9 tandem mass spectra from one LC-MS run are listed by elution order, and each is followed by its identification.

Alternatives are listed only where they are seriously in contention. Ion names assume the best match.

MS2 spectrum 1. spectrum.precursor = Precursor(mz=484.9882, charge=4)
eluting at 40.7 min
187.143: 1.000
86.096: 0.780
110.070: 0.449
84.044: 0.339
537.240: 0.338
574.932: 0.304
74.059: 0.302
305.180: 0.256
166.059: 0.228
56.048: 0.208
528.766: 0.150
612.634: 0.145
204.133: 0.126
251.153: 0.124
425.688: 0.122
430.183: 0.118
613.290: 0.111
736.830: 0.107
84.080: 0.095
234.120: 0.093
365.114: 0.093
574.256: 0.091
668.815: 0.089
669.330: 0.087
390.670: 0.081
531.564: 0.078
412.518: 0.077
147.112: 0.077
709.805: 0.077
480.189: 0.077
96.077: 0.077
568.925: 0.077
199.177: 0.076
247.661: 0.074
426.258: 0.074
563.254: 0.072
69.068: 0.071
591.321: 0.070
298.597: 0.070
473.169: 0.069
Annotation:
y1	147.11
y1^2	74.06
y2	204.13
y3	305.18
y10^2	528.77
y14^2	736.83
y15^3	537.24
y16^3	574.93
y17^3	612.63
b10^2	574.26
a2	187.14
imm(E-H2O)	84.04
imm(K-NH3)	84.08
imm(L/I)	86.10
imm(H)	110.07
Call: TLIHGEDDEHSLDGITGK
Assignment confidence: firm, 99%
Other contenders: none found
Formula: C81H129N23O32
Matched intensity: 66%
Protein match: Extracellular solute-binding protein (rbsB-2, I3R826)
Order taken from the database: G5-D8, E9-H10, S11-I15

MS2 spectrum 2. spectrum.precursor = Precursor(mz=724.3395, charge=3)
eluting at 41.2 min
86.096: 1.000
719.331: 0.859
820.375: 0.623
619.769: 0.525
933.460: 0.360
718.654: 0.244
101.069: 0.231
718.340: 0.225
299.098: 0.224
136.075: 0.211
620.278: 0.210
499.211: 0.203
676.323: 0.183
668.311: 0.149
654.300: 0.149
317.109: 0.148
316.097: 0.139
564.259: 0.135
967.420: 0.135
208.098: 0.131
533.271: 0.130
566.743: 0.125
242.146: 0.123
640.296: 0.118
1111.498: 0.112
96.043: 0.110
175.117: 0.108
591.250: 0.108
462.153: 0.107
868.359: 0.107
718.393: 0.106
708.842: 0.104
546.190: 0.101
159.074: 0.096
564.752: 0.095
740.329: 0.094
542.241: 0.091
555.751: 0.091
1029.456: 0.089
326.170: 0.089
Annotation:
y1	175.12
y5	533.27
y7	719.33
y8	820.38
y9	933.46
y22^2	1029.46
b12^2	499.21
b13^2	555.75
b14^2	619.77
b15^2	676.32
precursor-H2O^3	718.34
precursor-NH3^3	718.65
int(TG)	159.07
imm(L/I)	86.10
Call: LGGGGGSHSDGDLQLTGEDGSVR
Assignment confidence: good, 90%
Other contenders: none found
Formula: C86H139N29O37
Matched intensity: 58%
Order taken from the database: G2-D12, G17-E18, D19-V22

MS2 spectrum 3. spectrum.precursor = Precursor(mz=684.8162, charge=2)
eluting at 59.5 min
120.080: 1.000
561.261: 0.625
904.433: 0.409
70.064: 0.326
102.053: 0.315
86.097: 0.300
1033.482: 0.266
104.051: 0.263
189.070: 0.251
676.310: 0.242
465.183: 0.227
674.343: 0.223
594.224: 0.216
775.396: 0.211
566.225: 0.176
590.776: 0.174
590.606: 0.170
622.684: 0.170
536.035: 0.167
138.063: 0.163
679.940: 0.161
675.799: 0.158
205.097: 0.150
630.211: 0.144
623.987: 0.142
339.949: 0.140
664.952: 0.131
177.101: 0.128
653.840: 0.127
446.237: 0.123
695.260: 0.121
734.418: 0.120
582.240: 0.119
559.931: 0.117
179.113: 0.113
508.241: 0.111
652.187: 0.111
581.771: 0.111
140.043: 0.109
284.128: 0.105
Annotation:
y4	446.24
y5	561.26
y6	674.34
y7	775.40
y8	904.43
y9	1033.48
y10^2	590.78
b2	189.07
b4	465.18
b5	594.22
b6	695.26
y9-H2O^2	508.24
y10-H2O^2	581.77
a5	566.23
precursor-H2O^2	675.80
int(GF-CO)	177.10
int(GF)	205.10
imm(L/I)	86.10
imm(M)	104.05
imm(F)	120.08
Call: MGFEETLDEAAR
Assignment confidence: good, 90%
Other contenders: none found
Formula: C57H89N15O22S
Matched intensity: 62%
Protein match: tRNA (pseudouridine(54)-N(1))-methyltransferase (trmY, I3R6B4)
Order taken from the database: M1-G2, E9-R12

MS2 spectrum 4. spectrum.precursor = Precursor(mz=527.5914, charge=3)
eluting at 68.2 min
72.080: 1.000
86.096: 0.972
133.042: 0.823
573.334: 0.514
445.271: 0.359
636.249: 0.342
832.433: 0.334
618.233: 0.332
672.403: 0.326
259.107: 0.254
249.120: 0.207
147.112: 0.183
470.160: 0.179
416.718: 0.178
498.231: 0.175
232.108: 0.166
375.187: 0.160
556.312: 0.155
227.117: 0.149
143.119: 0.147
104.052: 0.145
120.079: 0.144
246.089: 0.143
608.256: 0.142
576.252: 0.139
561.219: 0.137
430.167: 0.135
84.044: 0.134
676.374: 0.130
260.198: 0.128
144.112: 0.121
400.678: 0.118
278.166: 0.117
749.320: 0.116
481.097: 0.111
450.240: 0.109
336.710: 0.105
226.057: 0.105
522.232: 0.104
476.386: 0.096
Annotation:
y1	147.11
y2	260.20
y4	445.27
y5	573.33
y6	672.40
y6^2	336.71
y7	832.43
y7^2	416.72
b7	636.25
b8	749.32
y5-NH3	556.31
b2-H2O	259.11
b5-H2O	430.17
b6-H2O	561.22
b7-H2O	618.23
a2	249.12
int(GGM)	246.09
imm(V)	72.08
imm(E-H2O)	84.04
imm(L/I)	86.10
imm(M)	104.05
imm(F)	120.08
imm(C(cam))	133.04
Call: EFGGGMGLC[Carbamidomethyl]VQANLK
Assignment confidence: firm, 99%
Other contenders: none found
Formula: C67H109N19O21S2
Matched intensity: 76%
Protein match: proline dehydrogenase (yusM, I3R1E5)
Order taken from the database: E1-G7, A12-N13

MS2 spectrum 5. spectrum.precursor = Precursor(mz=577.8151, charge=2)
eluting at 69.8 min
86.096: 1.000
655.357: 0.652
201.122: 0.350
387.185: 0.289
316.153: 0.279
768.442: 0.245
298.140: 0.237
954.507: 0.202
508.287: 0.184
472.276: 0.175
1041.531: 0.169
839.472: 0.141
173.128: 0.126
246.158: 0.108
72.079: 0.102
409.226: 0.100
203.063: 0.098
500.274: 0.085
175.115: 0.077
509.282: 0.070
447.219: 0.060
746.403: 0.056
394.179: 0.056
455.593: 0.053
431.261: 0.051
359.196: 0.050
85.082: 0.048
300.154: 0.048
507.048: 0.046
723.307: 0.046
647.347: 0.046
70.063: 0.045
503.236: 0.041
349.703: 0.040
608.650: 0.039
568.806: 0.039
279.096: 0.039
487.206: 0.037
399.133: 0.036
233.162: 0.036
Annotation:
y2	246.16
y3	409.23
y4	508.29
y5	655.36
y6	768.44
y7	839.47
y8	954.51
y9	1041.53
b2	201.12
b3	316.15
b4	387.19
b5	500.27
b6	647.35
b7	746.40
b3-H2O	298.14
a2	173.13
a4	359.20
a5	472.28
precursor-H2O^2	568.81
int(DAL)	300.15
imm(V)	72.08
imm(L/I)	86.10
Call: LSDALFVYAR
Assignment confidence: firm, 99%
Other contenders: none found
Formula: C54H83N13O15
Matched intensity: 84%
Protein match: ATP:cob(I)alamin adenosyltransferase (HFX_2398, I3R773)
Order taken from the database: A9-R10

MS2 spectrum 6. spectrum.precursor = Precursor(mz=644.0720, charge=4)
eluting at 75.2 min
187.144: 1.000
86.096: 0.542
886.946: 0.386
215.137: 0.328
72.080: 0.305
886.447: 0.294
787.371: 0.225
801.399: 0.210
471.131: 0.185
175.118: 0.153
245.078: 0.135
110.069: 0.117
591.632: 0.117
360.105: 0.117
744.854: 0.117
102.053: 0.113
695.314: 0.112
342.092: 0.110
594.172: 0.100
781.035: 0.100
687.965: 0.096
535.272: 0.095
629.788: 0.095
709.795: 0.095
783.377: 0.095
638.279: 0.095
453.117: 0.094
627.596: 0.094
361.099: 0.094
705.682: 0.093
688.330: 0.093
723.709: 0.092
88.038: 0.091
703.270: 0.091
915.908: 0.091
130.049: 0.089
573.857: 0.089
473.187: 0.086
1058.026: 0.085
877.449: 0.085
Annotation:
y1	175.12
y10^2	629.79
y11^2	695.31
y12^2	744.85
y13^2	801.40
y15^2	886.45
y18^2	1058.03
y18^3	705.68
b2	215.14
b6	703.27
y15-H2O^2	877.45
a2	187.14
int(DED-H2O)	342.09
int(DED)	360.11
imm(V)	72.08
imm(L/I)	86.10
imm(D)	88.04
imm(E)	102.05
imm(H)	110.07
y15^2 M+1	886.95
Call: TLEDEDVGIIVMHEHDLDHLSR
Assignment confidence: good, 90%
Other contenders: none found
Formula: C109H173N31O39S
Matched intensity: 67%
Protein match: A-type ATP synthase subunit F (atpF, I3R1D0)
Order taken from the database: T1-L2, E3-D4, E5-D6, G8-I9, H13-S21

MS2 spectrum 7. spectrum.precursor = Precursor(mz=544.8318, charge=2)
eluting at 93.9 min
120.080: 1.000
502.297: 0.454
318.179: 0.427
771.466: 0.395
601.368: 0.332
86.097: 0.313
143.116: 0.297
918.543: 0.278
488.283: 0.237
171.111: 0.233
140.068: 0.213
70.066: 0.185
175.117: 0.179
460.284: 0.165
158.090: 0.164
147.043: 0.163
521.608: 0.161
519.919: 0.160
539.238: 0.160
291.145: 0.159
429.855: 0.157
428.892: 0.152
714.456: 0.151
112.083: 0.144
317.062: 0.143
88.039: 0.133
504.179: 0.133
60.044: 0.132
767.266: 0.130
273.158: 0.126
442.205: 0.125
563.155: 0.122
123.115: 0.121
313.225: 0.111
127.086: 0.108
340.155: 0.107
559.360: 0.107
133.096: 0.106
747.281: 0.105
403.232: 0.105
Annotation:
y1	175.12
y3	403.23
y4	502.30
y5	601.37
y6	714.46
y7	771.47
y8	918.54
b2	171.11
b3	318.18
b5	488.28
y1-NH3	158.09
a2	143.12
imm(L/I)	86.10
imm(D)	88.04
imm(F)	120.08
Call: GLFGLVVLDR
Assignment confidence: firm, 99%
Other contenders: none found
Formula: C51H85N13O13
Matched intensity: 57%
Protein match: Peptide chain release factor subunit 1 (erf1, I3R1D6)
Order taken from the database: G1-L2, L8-D9

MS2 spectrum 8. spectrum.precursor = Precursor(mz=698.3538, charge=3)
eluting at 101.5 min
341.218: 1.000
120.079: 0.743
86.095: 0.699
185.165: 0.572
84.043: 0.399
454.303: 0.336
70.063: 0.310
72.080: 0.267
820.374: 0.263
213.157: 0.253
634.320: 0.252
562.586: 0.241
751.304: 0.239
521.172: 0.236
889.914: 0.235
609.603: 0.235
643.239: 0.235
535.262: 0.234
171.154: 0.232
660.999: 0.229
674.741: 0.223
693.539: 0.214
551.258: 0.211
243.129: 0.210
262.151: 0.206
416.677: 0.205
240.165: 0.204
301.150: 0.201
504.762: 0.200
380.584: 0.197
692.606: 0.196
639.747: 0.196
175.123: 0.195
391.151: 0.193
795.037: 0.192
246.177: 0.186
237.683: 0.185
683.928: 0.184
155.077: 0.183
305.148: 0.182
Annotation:
y2	262.15
y4	535.26
y5	634.32
y14^2	820.37
b2	213.16
b3	341.22
b4	454.30
a2	185.17
imm(P)	70.06
imm(V)	72.08
imm(E-H2O)	84.04
imm(L/I)	86.10
imm(F)	120.08
Call: VIQIPGFDFANEQVWSSR
Assignment confidence: good, 90%
Other contenders: none found
Formula: C96H141N25O28
Matched intensity: 50%
Protein match: Dihydrolipoyl dehydrogenase (pdhD, I3R8Q9)
Order taken from the database: V1-I2, P5-Q13, W15-S16, S17-R18

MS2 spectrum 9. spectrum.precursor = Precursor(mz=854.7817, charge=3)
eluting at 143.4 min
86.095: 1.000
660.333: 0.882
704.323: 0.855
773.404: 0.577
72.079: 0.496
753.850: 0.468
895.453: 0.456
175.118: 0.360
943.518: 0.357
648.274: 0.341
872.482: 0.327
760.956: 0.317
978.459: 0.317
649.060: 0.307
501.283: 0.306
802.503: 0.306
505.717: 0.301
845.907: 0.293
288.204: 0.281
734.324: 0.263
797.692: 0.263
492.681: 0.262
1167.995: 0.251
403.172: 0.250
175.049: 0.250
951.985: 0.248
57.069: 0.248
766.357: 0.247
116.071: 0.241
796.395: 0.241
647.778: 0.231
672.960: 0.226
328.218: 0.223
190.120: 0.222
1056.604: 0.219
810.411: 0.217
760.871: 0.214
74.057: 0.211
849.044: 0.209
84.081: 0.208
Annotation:
y1	175.12
y6	660.33
y7	773.40
y8	872.48
y9	943.52
y10	1056.60
b12^2	647.78
b13^2	704.32
b14^2	753.85
b15^2	810.41
b16^2	845.91
b17^2	895.45
b18^2	951.99
imm(V)	72.08
imm(K-NH3)	84.08
imm(L/I)	86.10
b12^2 M+1	648.27
Call: KDGGFADVYPEDLVIAVLDALADR
Assignment confidence: good, 90%
Other contenders: none found
Formula: C115H180N28O38
Matched intensity: 56%
Protein match: acetyl-CoA C-acyltransferase (aca1, I3RB67)
Order taken from the database: K1-D12, D19-D23

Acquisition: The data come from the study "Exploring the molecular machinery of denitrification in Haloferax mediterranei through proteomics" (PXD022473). Sample source (organism): Haloferax mediterranei ATCC 33500. Conditions of this sample: strain: R-4 (ATCC 33500); material: membrane fraction (detergent micelles); genotype: wild type; treatment: anaerobic with 50 mM nitrate (denitrifying); time: 6 days anaerobic incubation; medium: 20% salt water with 0.5% yeast extract; extract: Triton X-100 solubilised membrane proteins; method: reversed-phase peptide LC, positive ESI QTOF, Auto MS/MS. Proteolysis: trypsin. Precursors were fragmented using CID.